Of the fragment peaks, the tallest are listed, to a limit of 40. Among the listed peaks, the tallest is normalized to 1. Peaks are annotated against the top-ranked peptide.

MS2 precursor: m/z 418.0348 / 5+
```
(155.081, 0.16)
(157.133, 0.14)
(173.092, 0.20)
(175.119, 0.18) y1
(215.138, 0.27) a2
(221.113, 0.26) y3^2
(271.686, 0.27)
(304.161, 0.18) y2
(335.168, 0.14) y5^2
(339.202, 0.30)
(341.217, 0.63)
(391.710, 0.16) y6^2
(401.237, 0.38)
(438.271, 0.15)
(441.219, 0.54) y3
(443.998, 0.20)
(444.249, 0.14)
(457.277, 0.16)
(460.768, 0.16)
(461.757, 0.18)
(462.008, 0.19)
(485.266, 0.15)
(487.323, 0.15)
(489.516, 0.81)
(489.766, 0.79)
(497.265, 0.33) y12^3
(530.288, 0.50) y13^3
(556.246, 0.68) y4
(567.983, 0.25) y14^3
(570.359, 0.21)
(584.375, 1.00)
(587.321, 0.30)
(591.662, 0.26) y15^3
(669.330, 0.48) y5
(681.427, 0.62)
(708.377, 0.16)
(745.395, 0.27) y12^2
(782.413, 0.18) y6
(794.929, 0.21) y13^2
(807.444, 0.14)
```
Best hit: LEAALVKRPNPDILDHER
Probability: 0.99
Modifications: none; Error: +2.2 ppm; Bond coverage: 10 of 17; Protein's organism: Homo sapiens; Stretches of unproven order: L1-A3, K7-D12

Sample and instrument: Sample origin: Homo sapiens. Sample details: strain: HEK293T; material: cells. The proteins had been digested by trypsin. Fragmentation used: HCD.